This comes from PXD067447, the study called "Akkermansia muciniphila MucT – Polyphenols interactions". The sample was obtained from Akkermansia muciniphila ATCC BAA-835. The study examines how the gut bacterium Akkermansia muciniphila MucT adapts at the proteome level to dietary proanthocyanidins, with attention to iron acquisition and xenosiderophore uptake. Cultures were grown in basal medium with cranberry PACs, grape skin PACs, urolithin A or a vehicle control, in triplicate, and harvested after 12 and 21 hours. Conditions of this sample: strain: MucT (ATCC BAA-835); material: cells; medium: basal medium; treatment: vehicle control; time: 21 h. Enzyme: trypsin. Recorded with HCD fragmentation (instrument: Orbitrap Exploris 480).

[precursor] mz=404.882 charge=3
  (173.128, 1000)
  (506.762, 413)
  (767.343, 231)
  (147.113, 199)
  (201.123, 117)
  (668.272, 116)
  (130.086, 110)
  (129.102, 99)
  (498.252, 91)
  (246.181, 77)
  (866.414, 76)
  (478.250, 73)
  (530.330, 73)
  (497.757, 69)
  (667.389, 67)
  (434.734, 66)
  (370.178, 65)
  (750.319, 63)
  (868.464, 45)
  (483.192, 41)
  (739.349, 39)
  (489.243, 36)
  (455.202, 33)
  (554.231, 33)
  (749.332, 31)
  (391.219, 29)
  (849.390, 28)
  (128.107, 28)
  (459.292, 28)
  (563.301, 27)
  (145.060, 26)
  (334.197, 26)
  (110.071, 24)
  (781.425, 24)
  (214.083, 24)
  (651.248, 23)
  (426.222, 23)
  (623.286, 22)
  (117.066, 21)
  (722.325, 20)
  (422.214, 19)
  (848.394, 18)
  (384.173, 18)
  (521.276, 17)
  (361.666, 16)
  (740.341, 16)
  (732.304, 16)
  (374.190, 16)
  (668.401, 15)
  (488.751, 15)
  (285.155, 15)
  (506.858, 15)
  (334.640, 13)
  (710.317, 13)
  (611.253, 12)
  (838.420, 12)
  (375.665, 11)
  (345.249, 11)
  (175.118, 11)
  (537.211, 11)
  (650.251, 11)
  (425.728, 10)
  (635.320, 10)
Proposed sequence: SLGSSNHANVVK
ID confidence: 99%
Modifications: none | Backbone bonds with an ion: 11 of 11 | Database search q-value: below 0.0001 | From protein: Small ribosomal subunit protein uS5 (rpsE, B2UQM7) | Residues: 123-134 | Residues the ladder does not order: none
Explained peaks: 173.128 [y3^2], 506.762 [y10^2], 147.113 [y1], 201.123 [b2], 130.086 [y1-NH3], 129.102 [y1-H2O], 498.252 [y10-NH3^2], 246.181 [y2], 478.250 [y9^2], 530.330 [y5], 497.757 [y10-H2O^2], 667.389 [y6], 434.734 [y8^2], 868.464 [y8], 391.219 [y7^2], 459.292 [y4], 563.301 [y11^2], 145.060 [internal-GS], 334.197 [y6^2], 110.071 [imm. H], 781.425 [y7], 426.222 [y8-NH3^2], 117.066 [internal-GS-CO], 422.214 [internal-HANV], 285.155 [internal-ANV], 345.249 [y3], 425.728 [y8-H2O^2]